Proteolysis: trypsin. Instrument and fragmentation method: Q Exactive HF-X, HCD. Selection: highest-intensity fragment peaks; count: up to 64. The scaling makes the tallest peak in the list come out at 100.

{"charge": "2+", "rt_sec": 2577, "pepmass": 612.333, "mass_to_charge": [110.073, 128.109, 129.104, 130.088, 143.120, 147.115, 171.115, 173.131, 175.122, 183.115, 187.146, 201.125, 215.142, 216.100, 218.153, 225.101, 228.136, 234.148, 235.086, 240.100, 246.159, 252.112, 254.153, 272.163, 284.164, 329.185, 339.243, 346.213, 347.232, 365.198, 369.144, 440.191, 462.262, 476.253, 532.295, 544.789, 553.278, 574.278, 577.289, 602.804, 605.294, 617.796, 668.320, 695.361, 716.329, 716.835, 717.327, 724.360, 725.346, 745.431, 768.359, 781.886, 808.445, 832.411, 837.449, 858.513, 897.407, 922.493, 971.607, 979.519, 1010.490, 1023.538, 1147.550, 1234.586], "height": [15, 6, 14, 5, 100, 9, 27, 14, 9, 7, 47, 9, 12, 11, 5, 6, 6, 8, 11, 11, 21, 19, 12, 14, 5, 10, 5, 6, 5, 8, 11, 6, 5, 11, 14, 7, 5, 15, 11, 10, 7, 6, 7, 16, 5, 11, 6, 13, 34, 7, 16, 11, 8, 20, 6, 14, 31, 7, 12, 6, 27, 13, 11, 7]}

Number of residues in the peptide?
Number of residues: 10.

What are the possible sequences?
VTTNLYWQAK [99%]

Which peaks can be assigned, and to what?
- y1, 147.115
- y2, 218.153
- y3, 346.213
- y4, 532.295
- y5, 695.361
- y6, 808.445
- y7, 922.493
- y8, 1023.538
- b2, 201.125
- y1-18, 129.104
- y1-17, 130.088
- y3-17, 329.185
- b2-18, 183.115
- b3-18, 284.164
- a2, 173.131
Another precursor seems to contribute: GITINTSHIEYETEAR [z=3] - b2 171.115, y1 175.122, y2 246.159, b3 272.163, y4 476.253, y5 605.294, y6 768.359, y7 897.407, y8 1010.490, y9 1147.550, y10 1234.586